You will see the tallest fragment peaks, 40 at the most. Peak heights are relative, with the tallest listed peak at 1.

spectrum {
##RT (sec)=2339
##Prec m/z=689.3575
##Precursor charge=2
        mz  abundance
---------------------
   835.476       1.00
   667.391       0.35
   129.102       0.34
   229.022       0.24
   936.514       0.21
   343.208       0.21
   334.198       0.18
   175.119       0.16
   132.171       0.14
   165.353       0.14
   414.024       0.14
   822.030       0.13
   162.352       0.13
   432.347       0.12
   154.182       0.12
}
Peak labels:
y1 +R	175.12
y3 +PA	343.21
y6 +PQV	667.39
y8 +PA	835.48
y9 +T	936.51
Sequence: EPAGSTPAPQVPAR
Confidence: 90%
Modified residues: none
Elemental formula: C59H96N18O20
Precursor mass error: -3.2 ppm
Explained intensity: 53%
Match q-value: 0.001
Residues the ladder does not order: E1-S5, P7-A8, P9-V11, P12-A13

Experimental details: Sample species: Homo sapiens. Sample conditions: material: frontal cortex; clinical group: Alzheimer's disease. Proteolytic enzyme: trypsin. MS/MS on Orbitrap Eclipse, fragmentation by HCD.